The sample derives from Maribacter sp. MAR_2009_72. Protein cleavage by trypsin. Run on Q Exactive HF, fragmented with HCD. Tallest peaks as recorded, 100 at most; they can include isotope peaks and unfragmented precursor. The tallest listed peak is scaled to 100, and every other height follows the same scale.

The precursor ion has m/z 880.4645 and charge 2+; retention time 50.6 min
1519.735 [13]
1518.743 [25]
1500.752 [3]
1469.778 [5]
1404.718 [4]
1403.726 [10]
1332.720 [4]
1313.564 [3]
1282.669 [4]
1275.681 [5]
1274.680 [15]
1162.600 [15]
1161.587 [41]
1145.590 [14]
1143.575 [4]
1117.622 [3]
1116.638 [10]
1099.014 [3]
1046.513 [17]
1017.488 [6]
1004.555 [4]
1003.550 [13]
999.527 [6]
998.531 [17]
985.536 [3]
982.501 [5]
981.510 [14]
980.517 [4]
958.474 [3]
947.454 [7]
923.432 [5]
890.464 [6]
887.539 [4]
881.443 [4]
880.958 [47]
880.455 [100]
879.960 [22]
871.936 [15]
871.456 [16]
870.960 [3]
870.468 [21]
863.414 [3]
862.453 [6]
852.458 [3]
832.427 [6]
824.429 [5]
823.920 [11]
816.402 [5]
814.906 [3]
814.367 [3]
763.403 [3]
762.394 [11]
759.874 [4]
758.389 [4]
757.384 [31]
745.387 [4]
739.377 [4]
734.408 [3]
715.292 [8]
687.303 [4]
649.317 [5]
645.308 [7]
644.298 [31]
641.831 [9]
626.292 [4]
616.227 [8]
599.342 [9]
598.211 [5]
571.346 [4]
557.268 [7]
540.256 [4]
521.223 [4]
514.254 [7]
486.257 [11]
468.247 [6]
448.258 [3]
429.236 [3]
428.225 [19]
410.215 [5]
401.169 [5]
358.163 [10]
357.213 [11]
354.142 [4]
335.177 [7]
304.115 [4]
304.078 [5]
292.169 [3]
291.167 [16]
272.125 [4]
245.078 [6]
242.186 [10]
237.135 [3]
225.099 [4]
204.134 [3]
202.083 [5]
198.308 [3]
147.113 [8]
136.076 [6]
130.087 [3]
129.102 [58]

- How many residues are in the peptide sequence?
  It contains 15 residues.

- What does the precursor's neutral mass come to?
  With 1.00728 as the proton mass, (m/z − 1.00728) × 2 = 1758.914 Da.

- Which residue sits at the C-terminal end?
  K (lysine).

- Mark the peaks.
  y_1-H2O 129.102, y_1-NH3 130.087, imm Y 136.076, y_1 147.113, y_2 204.134, HS internal 225.099, b_2 242.186, DE internal 245.078, y_3 291.167, y_3 iso1 292.169, SEH internal 354.142, b_3 357.213, DEL internal 358.163, y_4-H2O 410.215, y_4 428.225, b_4-H2O 468.247, b_4 486.257, DELY internal 521.223, y_5 557.268, a_5 571.346, b_5 599.342, y_6-H2O 626.292, y_6 644.298, a_6 734.408, y_7-H2O 739.377, b_6-NH3 745.387, y_7 757.384, y_7 iso1 758.389, y_13²⁺ 759.874, b_6 762.394, b_6 iso1 763.403, y_14-H2O²⁺ 814.906, y_14²⁺ 823.920, y_8-H2O 852.458, y_8 870.468, p-H2O²⁺ 871.456, b_7 890.464, y_9-H2O 980.517, y_9-NH3 981.510, b_8-H2O 985.536, y_9 998.531, y_9 iso1 999.527, b_8 1003.550, b_8 iso1 1004.555, b_9 1116.638, y_10-H2O 1143.575, y_10 1161.587, y_11 1274.680, y_11 iso1 1275.681, b_11 1332.720, y_12 1403.726, y_12 iso1 1404.718, b_12 1469.778, y_13-H2O 1500.752, y_13 1518.743, y_13 iso1 1519.735

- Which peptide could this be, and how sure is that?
  LKDELYQIISEHSGK, 0.99

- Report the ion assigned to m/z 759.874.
  The peak at m/z 759.874 is assigned to y_13²⁺, which represents the last 13 residues (DELYQIISEHSGK), charge 2+.

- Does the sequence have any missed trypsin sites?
  1 in total, after K2.

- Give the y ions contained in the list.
  y1, y2, y3, y4, y5, y6, y7, y8, y9, y10, y11, y12, y13 and y14.

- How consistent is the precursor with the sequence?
  Calculation gives m/z 880.4649, hence an error of -0.4 ppm.